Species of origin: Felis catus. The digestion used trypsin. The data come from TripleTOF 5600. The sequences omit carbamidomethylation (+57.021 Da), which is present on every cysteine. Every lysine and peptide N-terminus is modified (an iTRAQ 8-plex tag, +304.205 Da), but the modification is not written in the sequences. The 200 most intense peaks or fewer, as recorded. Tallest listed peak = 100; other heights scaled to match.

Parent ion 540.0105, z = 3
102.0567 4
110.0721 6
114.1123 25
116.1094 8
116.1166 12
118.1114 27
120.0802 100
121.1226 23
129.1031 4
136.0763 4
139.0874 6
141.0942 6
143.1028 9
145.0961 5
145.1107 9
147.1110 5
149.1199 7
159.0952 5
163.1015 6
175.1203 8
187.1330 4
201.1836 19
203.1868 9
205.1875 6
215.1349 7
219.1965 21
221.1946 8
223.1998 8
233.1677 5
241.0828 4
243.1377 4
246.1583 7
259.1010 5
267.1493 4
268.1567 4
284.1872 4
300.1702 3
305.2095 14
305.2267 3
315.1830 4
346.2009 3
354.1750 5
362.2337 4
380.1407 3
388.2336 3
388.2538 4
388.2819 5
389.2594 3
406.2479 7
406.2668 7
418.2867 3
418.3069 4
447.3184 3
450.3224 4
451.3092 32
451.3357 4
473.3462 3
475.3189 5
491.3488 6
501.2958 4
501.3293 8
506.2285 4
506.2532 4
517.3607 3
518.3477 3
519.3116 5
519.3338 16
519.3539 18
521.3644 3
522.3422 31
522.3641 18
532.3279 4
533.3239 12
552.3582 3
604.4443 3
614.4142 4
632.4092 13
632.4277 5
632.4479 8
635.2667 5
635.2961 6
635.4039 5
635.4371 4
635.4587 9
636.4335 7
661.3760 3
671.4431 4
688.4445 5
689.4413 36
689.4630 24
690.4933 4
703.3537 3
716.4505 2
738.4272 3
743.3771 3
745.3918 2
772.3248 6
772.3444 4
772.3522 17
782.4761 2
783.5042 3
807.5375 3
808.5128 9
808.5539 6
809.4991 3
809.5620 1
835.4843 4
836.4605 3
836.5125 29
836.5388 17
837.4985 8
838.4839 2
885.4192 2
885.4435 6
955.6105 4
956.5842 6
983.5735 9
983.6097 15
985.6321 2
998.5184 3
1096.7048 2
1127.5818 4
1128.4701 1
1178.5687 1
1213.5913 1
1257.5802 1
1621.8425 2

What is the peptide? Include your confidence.
TLLGFFLAK
Reliability: firm

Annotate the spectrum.
reporter ion 114.1123 | reporter ion 116.1094 | reporter ion 116.1166 | reporter ion 118.1114 | reporter ion 121.1226 | whole tag 305.2095 | b1 406.2668 | y1 451.3092 | a2 491.3488 | b2-H2O 501.3293 | b2 519.3539 | y2 522.3641 | a3 604.4443 | b3-H2O 614.4142 | b3 632.4277 | y3 635.4371 | b4-H2O 671.4431 | b4 689.4413 | b5 836.5125 | b6 983.5735

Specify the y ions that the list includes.
y1, y2 and y3.

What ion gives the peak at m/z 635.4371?
At m/z 635.4371: y3, corresponding to the last 3 residues (LAK), charge 1+.

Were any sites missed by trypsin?
No, none.